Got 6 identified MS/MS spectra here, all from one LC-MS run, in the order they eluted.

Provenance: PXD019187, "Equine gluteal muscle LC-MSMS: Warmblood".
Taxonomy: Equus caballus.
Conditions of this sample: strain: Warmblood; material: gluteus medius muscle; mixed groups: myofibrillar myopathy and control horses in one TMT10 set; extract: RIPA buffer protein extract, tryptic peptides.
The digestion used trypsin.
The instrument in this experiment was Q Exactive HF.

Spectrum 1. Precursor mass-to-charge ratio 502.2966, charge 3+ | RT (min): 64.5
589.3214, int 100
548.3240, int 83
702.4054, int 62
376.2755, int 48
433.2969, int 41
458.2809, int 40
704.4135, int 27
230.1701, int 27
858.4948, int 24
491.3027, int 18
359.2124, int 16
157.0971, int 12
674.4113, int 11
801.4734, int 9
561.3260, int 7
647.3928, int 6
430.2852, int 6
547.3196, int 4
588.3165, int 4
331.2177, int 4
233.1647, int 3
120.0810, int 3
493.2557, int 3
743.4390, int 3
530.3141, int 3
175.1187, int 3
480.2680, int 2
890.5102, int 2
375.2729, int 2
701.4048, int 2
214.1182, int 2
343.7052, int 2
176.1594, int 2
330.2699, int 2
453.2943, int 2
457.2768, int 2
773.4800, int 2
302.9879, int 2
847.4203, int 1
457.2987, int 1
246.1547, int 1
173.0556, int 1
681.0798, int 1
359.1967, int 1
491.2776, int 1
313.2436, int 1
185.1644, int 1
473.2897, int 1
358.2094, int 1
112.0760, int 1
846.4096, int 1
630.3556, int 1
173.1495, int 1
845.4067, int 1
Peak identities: 157.0971 = internal VG, 173.0556 = internal GD, 214.1182 = internal GVG, 230.1701 = intact tag, 246.1547 = y2^2, 331.2177 = a1, 343.7052 = y5-H2O^2, 359.2124 = b1, 376.2755 = y1, 430.2852 = a2, 458.2809 = b2, 473.2897 = y2-H2O, 491.3027 = y2, 530.3141 = y3-H2O, 548.3240 = y3, 561.3260 = a3, 589.3214 = b3, 647.3928 = y4, 674.4113 = a4, 702.4054 = b4, 704.4135 = y5, 773.4800 = a5, 801.4734 = b5, 858.4948 = b6
Best candidate: [TMT6plex]-EVMIVGVGDK[TMT6plex] (prob. 0.99)

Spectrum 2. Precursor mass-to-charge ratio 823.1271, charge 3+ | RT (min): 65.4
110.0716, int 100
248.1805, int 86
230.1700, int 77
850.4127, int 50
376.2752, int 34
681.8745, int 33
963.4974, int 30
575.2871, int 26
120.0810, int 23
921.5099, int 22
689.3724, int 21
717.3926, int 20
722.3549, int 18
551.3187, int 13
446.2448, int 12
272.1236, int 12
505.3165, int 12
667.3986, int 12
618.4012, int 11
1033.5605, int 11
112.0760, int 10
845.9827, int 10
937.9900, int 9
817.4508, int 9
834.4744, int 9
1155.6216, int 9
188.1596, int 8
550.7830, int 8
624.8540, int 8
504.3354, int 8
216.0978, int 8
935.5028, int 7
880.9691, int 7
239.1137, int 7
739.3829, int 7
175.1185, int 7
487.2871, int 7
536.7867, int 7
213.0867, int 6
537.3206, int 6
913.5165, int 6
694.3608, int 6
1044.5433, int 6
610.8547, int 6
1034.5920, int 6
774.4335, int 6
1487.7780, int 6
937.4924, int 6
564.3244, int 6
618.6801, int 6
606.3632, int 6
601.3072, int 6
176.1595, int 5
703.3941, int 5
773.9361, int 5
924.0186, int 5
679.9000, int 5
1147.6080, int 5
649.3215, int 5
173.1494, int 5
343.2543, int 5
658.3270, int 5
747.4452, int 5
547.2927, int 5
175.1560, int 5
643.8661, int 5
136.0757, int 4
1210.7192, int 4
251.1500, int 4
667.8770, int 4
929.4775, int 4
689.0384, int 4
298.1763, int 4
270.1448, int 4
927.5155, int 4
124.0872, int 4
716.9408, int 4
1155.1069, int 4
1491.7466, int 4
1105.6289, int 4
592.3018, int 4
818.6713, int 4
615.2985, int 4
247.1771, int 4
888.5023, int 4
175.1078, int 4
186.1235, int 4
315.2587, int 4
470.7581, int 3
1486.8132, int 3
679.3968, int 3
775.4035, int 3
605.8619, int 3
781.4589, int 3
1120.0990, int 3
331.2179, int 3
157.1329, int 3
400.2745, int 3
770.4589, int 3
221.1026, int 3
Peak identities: 120.0810 = F immonium, 230.1700 = intact tag, 376.2752 = y1, 446.2448 = internal FNAL, 487.2871 = b4^2, 505.3165 = y2, 551.3187 = b5^2, 618.4012 = y3, 624.8540 = b6^2, 681.8745 = b7^2, 717.3926 = b8^2, 739.3829 = y11-NH3^2, 747.4452 = y4, 773.9361 = b9^2, 774.4335 = b9^2 13C, 817.4508 = b10^2, 834.4744 = y5, 921.5099 = y6, 1034.5920 = y7, 1105.6289 = y8
Best candidate: [TMT6plex]-QK[TMT6plex]EEQFNALSSELEK[TMT6plex] (prob. 0.99)

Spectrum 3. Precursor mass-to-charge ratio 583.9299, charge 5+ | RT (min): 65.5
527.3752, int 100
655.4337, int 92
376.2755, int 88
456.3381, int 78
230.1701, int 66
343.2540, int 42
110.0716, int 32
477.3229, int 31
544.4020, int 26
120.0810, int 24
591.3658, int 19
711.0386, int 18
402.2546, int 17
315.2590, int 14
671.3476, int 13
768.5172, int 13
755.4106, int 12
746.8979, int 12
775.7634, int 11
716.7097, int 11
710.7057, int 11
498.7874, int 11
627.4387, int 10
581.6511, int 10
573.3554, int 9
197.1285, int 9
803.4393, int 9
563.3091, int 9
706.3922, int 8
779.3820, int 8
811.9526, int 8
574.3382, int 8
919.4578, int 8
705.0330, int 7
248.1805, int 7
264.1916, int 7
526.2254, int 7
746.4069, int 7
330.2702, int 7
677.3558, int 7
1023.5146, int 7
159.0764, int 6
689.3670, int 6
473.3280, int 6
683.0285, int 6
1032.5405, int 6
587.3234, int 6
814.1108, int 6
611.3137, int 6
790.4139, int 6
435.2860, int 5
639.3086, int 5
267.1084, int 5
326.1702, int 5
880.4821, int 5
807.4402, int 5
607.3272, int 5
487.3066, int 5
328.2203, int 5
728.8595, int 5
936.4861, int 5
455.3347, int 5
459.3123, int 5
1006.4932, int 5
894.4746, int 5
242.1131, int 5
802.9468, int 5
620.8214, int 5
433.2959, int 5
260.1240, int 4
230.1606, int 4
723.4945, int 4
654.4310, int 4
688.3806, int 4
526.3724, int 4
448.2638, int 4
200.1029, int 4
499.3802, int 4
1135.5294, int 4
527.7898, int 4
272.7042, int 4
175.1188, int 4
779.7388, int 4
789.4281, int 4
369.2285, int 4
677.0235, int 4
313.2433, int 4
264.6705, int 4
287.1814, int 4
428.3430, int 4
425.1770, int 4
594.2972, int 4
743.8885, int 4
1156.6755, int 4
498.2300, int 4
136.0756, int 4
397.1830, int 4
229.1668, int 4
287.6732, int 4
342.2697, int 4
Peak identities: 110.0716 = H immonium, 159.0764 = internal TG, 200.1029 = internal AQ, 230.1606 = y2-H2O^2, 230.1701 = intact tag, 242.1131 = internal TGT-H2O, 260.1240 = internal TGT, 267.1084 = internal EH, 287.1814 = y3-H2O^2, 287.6732 = y3-NH3^2, 315.2590 = a1, 343.2540 = b1, 376.2755 = y1, 425.1770 = internal GTEH, 428.3430 = a2, 456.3381 = b2, 459.3123 = y2-H2O, 477.3229 = y2, 487.3066 = internal K[TMT6plex]E, 499.3802 = a3, 527.3752 = b3, 573.3554 = y3-H2O, 574.3382 = y3-NH3, 587.3234 = y11^3, 591.3658 = y3, 627.4387 = a4, 655.4337 = b4, 683.0285 = y14^3, 688.3806 = y4-H2O, 689.3670 = y4-NH3, 706.3922 = y4, 716.7097 = y15^3, 746.4069 = y9-H2O^2, 746.8979 = y9-NH3^2, 755.4106 = y9^2, 768.5172 = b5, 775.7634 = b17^3, 789.4281 = y5-H2O, 790.4139 = y5-NH3, 802.9468 = y10-H2O^2, 803.4393 = y10-NH3^2, 807.4402 = y5, 811.9526 = y10^2, 880.4821 = y11^2, 919.4578 = y6-NH3, 936.4861 = y6, 1006.4932 = y7-NH3, 1023.5146 = y7, 1135.5294 = y8-NH3, 1156.6755 = b9
Best candidate: [TMT6plex]-ILAQITGTEHLK[TMT6plex]ESETDNTK[TMT6plex] (prob. 0.99)

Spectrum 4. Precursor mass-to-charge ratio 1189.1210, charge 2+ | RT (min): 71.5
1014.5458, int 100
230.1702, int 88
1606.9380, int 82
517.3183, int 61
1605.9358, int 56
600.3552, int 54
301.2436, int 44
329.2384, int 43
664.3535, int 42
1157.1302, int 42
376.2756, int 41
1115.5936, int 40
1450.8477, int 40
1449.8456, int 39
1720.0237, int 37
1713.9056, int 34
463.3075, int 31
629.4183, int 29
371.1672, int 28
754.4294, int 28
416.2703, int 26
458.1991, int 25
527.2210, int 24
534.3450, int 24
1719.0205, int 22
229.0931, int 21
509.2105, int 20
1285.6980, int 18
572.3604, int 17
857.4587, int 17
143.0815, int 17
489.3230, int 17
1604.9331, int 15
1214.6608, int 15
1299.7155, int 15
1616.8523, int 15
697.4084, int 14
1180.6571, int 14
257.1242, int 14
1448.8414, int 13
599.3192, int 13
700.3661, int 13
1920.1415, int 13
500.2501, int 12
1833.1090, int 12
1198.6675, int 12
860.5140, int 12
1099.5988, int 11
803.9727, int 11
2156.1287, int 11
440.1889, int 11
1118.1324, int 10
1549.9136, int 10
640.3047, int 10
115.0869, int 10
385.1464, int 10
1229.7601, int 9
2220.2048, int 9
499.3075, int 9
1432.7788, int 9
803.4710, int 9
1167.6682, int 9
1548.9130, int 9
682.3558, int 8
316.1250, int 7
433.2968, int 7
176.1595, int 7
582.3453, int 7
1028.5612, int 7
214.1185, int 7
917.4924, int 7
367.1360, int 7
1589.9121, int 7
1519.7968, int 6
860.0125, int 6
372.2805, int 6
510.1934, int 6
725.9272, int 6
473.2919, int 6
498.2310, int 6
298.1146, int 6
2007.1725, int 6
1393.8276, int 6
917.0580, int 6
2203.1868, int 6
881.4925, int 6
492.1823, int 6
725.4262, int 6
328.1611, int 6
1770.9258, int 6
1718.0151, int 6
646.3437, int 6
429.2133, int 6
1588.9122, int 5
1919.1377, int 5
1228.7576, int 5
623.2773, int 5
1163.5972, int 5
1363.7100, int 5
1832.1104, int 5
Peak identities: 230.1702 = intact tag, 301.2436 = a1, 329.2384 = b1, 376.2756 = y1, 416.2703 = b2, 429.2133 = internal PPSF, 463.3075 = y2, 489.3230 = a3, 499.3075 = b3-H2O, 500.2501 = internal PPSFA, 517.3183 = b3, 534.3450 = y3, 599.3192 = y9-NH3^2, 600.3552 = b4-CH4SO, 646.3437 = b4-H2O, 664.3535 = b4, 697.4084 = y4, 754.4294 = y5, 857.4587 = y14^2, 881.4925 = b7-CH4SO, 917.4924 = y6, 1014.5458 = y7, 1028.5612 = b8-CH4SO, 1099.5988 = b9-CH4SO, 1115.5936 = y8, 1157.1302 = prec-CH4SO^2, 1163.5972 = b9, 1198.6675 = b10-CH4SO, 1214.6608 = y9, 1285.6980 = y10, 1299.7155 = b11-CH4SO, 1363.7100 = b11, 1432.7788 = y11, 1519.7968 = y12, 1616.8523 = y13, 1713.9056 = y14
Best candidate: [TMT6plex]-VSTM[Oxidation]PPSFAVTPYGYASK[TMT6plex] (prob. 0.99)

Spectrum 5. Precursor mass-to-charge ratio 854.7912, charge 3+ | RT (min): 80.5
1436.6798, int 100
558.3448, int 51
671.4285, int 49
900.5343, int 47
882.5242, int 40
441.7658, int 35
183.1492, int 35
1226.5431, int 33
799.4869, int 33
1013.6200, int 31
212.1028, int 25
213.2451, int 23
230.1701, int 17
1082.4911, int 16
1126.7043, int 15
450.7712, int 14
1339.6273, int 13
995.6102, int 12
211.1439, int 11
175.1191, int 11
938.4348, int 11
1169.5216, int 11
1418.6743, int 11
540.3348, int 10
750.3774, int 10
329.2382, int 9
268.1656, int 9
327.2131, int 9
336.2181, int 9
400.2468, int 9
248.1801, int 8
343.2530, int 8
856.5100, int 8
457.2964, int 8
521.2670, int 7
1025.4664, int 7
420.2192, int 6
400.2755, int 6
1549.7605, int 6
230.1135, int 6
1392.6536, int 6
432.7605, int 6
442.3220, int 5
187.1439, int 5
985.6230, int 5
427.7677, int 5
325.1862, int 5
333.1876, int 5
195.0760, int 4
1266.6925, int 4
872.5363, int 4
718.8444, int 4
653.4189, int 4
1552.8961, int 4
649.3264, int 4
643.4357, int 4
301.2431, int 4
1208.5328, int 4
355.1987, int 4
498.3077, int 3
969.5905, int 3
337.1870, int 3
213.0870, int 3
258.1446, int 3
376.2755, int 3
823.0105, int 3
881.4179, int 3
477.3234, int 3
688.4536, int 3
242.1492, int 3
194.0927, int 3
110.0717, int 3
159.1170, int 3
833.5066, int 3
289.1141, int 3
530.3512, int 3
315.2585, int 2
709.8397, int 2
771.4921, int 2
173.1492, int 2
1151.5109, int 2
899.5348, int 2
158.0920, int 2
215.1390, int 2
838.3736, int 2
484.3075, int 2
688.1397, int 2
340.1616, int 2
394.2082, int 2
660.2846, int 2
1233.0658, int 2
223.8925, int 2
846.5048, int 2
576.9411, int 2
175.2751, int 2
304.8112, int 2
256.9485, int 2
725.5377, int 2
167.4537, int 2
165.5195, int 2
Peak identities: 158.0920 = y1-NH3, 175.1191 = y1, 183.1492 = internal IP-CO, 187.1439 = internal TL-CO, 211.1439 = internal IP, 212.1028 = internal QT-H2O, 215.1390 = internal TL, 230.1135 = internal QT, 230.1701 = intact tag, 242.1492 = internal LQ, 258.1446 = internal LGS, 268.1656 = internal PLG, 289.1141 = internal GSGS, 301.2431 = a1, 329.2382 = b1, 333.1876 = y3, 355.1987 = internal PLGS, 400.2755 = b2, 420.2192 = y4, 457.2964 = b3, 521.2670 = y5, 530.3512 = a4, 540.3348 = b4-H2O, 558.3448 = b4, 643.4357 = a5, 649.3264 = y6, 653.4189 = b5-H2O, 671.4285 = b5, 709.8397 = y15-H2O^2, 718.8444 = y15^2, 750.3774 = y7, 771.4921 = a6, 799.4869 = b6, 872.5363 = a7, 881.4179 = y8, 882.5242 = b7-H2O, 900.5343 = b7, 938.4348 = y9, 985.6230 = a8, 995.6102 = b8-H2O, 1013.6200 = b8, 1025.4664 = y10, 1082.4911 = y11, 1126.7043 = b9, 1151.5109 = y12-H2O, 1169.5216 = y12, 1208.5328 = y13-H2O, 1226.5431 = y13, 1339.6273 = y14, 1418.6743 = y15-H2O, 1436.6798 = y15, 1549.7605 = y16
Best candidate: [TMT6plex]-VAGTLQTLIPLGSGSGMTQTSSAR (prob. 0.99)

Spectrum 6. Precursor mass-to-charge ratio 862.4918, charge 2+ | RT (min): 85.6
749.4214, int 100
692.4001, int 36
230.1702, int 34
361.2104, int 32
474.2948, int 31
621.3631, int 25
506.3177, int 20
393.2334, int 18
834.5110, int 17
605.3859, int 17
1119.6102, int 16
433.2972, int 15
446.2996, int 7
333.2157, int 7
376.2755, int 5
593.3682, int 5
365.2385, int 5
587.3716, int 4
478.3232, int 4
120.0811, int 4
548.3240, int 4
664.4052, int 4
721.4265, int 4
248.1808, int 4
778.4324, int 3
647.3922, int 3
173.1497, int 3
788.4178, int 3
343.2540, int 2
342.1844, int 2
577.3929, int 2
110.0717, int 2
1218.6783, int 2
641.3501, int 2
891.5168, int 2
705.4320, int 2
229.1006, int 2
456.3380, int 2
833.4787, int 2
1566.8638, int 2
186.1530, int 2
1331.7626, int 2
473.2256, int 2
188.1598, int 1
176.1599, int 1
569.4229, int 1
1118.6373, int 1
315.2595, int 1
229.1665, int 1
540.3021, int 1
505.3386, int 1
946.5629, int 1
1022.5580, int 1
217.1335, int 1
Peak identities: 230.1702 = intact tag, 342.1844 = internal PML, 365.2385 = a1, 376.2755 = y1, 393.2334 = b1, 433.2972 = y2, 473.2256 = internal PMLM, 478.3232 = a2, 506.3177 = b2, 548.3240 = y3, 577.3929 = a3, 587.3716 = b3-H2O, 605.3859 = b3, 647.3922 = y4, 778.4324 = y5, 833.4787 = b5, 891.5168 = y6, 946.5629 = b6, 1022.5580 = y7, 1119.6102 = y8, 1218.6783 = y9, 1331.7626 = y10
Best candidate: [TMT6plex]-YIVPMLMVDGK[TMT6plex] (prob. 0.99)